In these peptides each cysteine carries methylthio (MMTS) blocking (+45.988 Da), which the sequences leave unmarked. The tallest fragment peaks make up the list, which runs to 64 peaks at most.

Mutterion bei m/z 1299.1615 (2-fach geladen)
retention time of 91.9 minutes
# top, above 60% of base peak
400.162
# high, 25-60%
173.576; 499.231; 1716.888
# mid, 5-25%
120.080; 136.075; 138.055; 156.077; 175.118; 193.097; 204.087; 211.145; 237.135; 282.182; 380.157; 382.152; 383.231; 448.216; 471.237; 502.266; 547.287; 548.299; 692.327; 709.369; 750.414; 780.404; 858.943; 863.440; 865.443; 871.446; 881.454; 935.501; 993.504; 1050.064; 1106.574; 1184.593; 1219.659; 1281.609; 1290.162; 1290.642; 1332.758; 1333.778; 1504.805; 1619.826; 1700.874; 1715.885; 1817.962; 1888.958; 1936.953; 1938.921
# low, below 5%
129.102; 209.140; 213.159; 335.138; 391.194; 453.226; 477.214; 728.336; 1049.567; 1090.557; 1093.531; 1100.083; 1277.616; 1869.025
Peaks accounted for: y(1) +R = 175.118, y(6) = 750.414, y(7) +D = 865.443, y(8) +Q = 993.504, y(9) +I = 1106.574, y(10) +L = 1219.659, y(11) +I = 1332.758, y(13) +GD = 1504.805, y(14) +N(deam) = 1619.826, y(15) +P = 1716.888, y(15) 2+ = 858.943, y(17) +AT = 1888.958, y(19) 2+ +PL = 1050.064, b(3) +FDH = 400.162, b(4) +V = 499.231, b(6) +PL = 709.369, b(7) +A = 780.404, b(8) +T = 881.454, b(10) +PN(deam) = 1093.531, b(3)-H2O = 382.152, b(8)-H2O = 863.440, b(16)-NH3 = 1715.885, a(4) = 471.237, prec-H2O 2+ = 1290.162, prec-NH3 2+ = 1290.642, int HV-CO = 209.140, int PL = 211.145, int HV = 237.135, int PLA = 282.182, int PLAT = 383.231, imm. F = 120.080
First choice: FDHVPLATPN(deam)GDILIQDLSFEVR, probability 0.99
Mods: deamidation on N10 | Molecular formula: C118H181N29O37 | Calculated mass: 2596.3173 Da | Error: -3.4 ppm | Intensity explained: 64% | Cleavages seen: 14 of 22 | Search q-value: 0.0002 | Protein's organism: Mus musculus | Residues whose order the peaks leave open: F1-H3, P5-L6, G11-D12, L18-V22

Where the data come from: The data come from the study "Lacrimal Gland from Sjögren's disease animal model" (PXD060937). Species: Mus musculus. Experimental condition: material: lacrimal gland; strain: BALB/c; health: healthy control; time: 38 weeks of age; extract: urea lysate, S-Trap tryptic digest. Enzyme used for proteolysis: trypsin. The measurements used Orbitrap Fusion ETD as the mass spectrometer and HCD for fragmentation.